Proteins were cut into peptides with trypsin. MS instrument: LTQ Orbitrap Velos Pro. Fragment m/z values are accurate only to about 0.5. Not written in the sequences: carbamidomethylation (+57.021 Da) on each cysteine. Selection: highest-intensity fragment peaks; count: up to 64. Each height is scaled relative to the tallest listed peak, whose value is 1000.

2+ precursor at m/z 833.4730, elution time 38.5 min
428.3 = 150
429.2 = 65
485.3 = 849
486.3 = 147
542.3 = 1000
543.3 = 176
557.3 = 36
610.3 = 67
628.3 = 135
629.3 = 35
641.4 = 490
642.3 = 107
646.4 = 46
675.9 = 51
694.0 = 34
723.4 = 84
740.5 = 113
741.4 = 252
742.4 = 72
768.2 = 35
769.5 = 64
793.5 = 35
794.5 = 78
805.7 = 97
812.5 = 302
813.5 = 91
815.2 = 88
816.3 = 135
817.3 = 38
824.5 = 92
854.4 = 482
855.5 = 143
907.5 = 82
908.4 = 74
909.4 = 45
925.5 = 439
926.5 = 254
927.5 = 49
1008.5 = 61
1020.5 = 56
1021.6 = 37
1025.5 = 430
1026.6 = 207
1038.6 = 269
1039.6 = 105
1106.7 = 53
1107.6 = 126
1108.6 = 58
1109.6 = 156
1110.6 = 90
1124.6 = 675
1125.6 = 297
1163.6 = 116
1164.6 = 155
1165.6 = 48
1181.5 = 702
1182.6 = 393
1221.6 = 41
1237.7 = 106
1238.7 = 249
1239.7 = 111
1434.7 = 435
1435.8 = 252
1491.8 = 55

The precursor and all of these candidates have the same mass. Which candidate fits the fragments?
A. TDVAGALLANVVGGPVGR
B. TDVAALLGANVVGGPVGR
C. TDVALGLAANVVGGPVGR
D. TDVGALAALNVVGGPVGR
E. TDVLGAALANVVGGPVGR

TDVLGAALANVVGGPVGR, option E. Series b and y, matched ions: 19 for A, 17 for B, 19 for C, 19 for D and 22 for E.

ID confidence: very high
Assignments:
m/z 542.3: y6
m/z 485.3: y5
m/z 1181.5: b13
m/z 1124.6: b12
m/z 641.4: y7
m/z 854.4: y9
m/z 925.5: y10
m/z 1434.7: b16
m/z 1025.5: b11
m/z 1182.6: b13 isotope
m/z 812.5: b9
m/z 1125.6: b12 isotope
m/z 1038.6: y11
m/z 926.5: b10
m/z 741.4: b8
m/z 1435.8: b16 isotope
m/z 1238.7: b14
m/z 1026.6: b11 isotope
m/z 543.3: y6 isotope
m/z 1109.6: y12
m/z 1164.6: b13-NH3
m/z 428.3: y4
m/z 486.3: b5
m/z 855.5: y9 isotope
m/z 628.3: b7
m/z 1107.6: b12-NH3
m/z 1163.6: b13-H2O or y13-NH3
m/z 740.5: y8
m/z 1239.7: b14 isotope
m/z 642.3: y7 isotope
m/z 1237.7: y14
m/z 1039.6: y11 isotope
m/z 824.5: precursor-H2O 2+
m/z 813.5: b9 isotope
m/z 1110.6: y12 isotope
m/z 723.4: b8-H2O or y8-NH3
m/z 907.5: y10-H2O
m/z 794.5: b9-H2O
m/z 742.4: b8 isotope
m/z 610.3: b7-H2O
m/z 429.2: b4
m/z 1008.5: b11-NH3
m/z 1108.6: b12-NH3 isotope
m/z 1020.5: y11-H2O
m/z 1491.8: b17
m/z 1106.7: b12-H2O
m/z 675.9: y15 2+
m/z 927.5: b10 isotope
m/z 1165.6: b13-NH3 isotope
m/z 1221.6: b14-NH3
m/z 557.3: b6
m/z 629.3: b7 isotope